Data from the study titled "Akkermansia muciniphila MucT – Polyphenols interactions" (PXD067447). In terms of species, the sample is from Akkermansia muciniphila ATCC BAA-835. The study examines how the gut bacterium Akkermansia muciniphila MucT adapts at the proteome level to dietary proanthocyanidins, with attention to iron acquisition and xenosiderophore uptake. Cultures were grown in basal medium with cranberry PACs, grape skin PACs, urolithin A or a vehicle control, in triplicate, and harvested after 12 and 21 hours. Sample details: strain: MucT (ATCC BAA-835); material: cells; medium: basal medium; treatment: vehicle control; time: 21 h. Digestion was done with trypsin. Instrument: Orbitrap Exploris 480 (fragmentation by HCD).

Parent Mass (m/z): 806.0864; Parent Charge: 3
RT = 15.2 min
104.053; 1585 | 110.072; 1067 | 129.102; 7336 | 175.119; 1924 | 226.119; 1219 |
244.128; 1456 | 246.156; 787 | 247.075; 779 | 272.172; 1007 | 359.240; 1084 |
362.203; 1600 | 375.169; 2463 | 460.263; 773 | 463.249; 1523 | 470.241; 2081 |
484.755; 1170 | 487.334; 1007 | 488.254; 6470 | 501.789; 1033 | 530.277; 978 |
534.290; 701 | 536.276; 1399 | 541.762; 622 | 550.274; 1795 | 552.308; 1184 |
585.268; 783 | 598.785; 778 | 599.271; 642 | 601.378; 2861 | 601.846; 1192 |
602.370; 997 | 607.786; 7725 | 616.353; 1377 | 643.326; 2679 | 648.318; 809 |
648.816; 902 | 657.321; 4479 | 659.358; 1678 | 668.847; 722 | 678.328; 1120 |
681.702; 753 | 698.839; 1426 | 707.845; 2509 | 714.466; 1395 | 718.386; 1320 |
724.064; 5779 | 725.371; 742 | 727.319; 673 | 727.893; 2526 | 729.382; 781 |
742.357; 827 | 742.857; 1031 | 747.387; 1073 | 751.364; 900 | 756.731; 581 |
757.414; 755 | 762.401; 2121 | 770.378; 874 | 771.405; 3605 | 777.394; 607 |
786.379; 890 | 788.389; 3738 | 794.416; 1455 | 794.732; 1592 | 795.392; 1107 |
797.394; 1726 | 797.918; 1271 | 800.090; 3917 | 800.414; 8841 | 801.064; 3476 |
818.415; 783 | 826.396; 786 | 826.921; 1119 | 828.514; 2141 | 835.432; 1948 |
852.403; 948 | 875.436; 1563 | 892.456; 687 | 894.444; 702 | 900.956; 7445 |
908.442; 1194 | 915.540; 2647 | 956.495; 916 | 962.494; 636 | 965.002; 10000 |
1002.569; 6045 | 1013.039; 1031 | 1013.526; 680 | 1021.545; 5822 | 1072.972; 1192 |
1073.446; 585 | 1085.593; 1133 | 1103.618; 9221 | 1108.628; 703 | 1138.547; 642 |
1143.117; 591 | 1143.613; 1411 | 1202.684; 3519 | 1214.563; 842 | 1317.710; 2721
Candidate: MDKLKMQSHDVTSSNINKIAR
Confidence in the match: 99%
Elemental formula: C100H174N32O33S2 | Calculated monoisotopic mass: 2415.2362 Da | Backbone bonds with an ion: 20 of 20 | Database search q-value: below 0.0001 | Protein match: site-specific DNA-methyltransferase (adenine-specific) (Amuc_1521, B2ULF5) | Location: 1-21 | Order taken from the database: none
Fragment ions:
m/z 175.12: y1
m/z 246.16: y2
m/z 359.24: y3
m/z 487.33: y4
m/z 601.38: y5
m/z 714.47: y6
m/z 828.51: y7
m/z 915.54: y8
m/z 1002.57: y9
m/z 501.79: y9(2+)
m/z 1103.62: y10
m/z 552.31: y10(2+)
m/z 1202.68: y11
m/z 601.85: y11(2+)
m/z 1317.71: y12
m/z 659.36: y12(2+)
m/z 727.89: y13(2+)
m/z 771.41: y14(2+)
m/z 835.43: y15(2+)
m/z 900.96: y16(2+)
m/z 965.00: y17(2+)
m/z 1021.55: y18(2+)
m/z 1085.59: y19(2+)
m/z 724.06: y19(3+)
m/z 1143.12: y20(2+)
m/z 247.08: b2
m/z 375.17: b3
m/z 488.25: b4
m/z 616.35: b5
m/z 747.39: b6
m/z 550.27: b9(2+)
m/z 1214.56: b10
m/z 607.79: b10(2+)
m/z 657.32: b11(2+)
m/z 707.85: b12(2+)
m/z 751.36: b13(2+)
m/z 908.44: b16(2+)
m/z 762.40: y14-H2O(2+)
m/z 826.92: y15-NH3(2+)
m/z 956.50: y17-NH3(2+)
m/z 1013.04: y18-NH3(2+)
m/z 470.24: b4-H2O
m/z 729.38: b6-H2O
m/z 541.76: b9-NH3(2+)
m/z 598.79: b10-H2O(2+)
m/z 599.27: b10-NH3(2+)
m/z 648.32: b11-H2O(2+)
m/z 648.82: b11-NH3(2+)
m/z 698.84: b12-H2O(2+)
m/z 742.36: b13-H2O(2+)
m/z 742.86: b13-NH3(2+)
m/z 460.26: a4
m/z 800.09: prec-H2O(3+)
m/z 800.41: prec-NH3(3+)
m/z 244.13: int DK
m/z 104.05: imm M
m/z 110.07: imm H
m/z 1143.61: y20(2+) isotope